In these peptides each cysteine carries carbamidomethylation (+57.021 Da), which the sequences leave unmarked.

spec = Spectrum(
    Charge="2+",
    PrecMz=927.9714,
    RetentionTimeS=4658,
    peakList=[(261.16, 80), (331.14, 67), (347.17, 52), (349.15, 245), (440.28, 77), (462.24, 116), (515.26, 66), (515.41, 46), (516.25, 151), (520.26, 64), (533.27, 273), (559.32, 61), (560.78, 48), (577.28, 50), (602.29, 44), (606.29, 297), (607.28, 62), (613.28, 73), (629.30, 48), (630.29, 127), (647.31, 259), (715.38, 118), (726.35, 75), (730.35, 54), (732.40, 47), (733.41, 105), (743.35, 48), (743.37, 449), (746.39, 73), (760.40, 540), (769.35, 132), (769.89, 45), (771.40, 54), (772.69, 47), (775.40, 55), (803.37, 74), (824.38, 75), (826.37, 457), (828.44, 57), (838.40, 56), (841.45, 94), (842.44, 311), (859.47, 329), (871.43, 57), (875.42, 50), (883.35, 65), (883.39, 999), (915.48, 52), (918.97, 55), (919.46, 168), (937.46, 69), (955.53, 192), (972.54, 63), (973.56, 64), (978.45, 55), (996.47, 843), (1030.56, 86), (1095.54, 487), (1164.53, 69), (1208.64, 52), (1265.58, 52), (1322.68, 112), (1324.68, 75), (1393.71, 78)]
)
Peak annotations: 261.16 [int FL], 331.14 [b3-H2O], 349.15 [b3], 440.28 [int NLVI], 462.24 [b4], 515.26 [b5-H2O], 516.25 [b5-NH3], 533.27 [b5], 606.29 [y5], 629.30 [b6-H2O], 630.29 [b6-NH3], 647.31 [b6], 732.40 [a7], 743.37 [b7-NH3], 760.40 [b7], 769.35 [y6], 826.37 [y7], 841.45 [b8-H2O], 842.44 [b8-NH3], 859.47 [b8], 883.39 [y8], 918.97 [prec-H2O++], 919.46 [prec-NH3++], 955.53 [b9-NH3], 972.54 [b9], 978.45 [y9-H2O], 996.47 [y9], 1095.54 [y10], 1208.64 [y11], 1322.68 [y12], 1393.71 [y13]
Match: NSFLANLVIGGYSTNER
How sure: likely
Observed mass: 1853.928 Da

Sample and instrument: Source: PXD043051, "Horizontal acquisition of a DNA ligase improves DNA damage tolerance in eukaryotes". Source organism: Adineta vaga. Sample conditions: material: whole animal soluble protein extract. Digestion protease: trypsin. The peptides were measured on timsTOF Pro.